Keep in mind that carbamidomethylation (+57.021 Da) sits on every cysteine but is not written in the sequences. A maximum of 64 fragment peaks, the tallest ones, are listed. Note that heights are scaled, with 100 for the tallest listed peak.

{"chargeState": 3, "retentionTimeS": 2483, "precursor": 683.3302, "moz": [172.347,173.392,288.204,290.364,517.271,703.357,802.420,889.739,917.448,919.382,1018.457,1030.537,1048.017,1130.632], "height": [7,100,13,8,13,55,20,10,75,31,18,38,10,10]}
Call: VTMAGSDEQVIDVWNDLR
Confidence in the match: 90%
Modified residues: none | Elemental formula: C87H138N24O31S | Monoisotopic mass: 2046.9681 Da | Mass error: +0.3 ppm | Intensity explained: 65% | Cleavages seen: 7 of 17 | Protein's organism: Ferrimicrobium acidiphilum | Residues the ladder does not order: V1-Q9, N15-D16, L17-R18
What each peak is:
917.448 → y7+
703.357 → y5+
1030.537 → y8+
919.382 → b9+
802.420 → y6+
1018.457 → b10+
288.204 → y2+
517.271 → y4+

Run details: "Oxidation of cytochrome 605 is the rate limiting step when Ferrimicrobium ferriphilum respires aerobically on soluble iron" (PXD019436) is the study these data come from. The sample material stems from Ferrimicrobium acidiphilum DSM 19497. enzyme=trypsin. MS/MS on Orbitrap Fusion, fragmentation by HCD.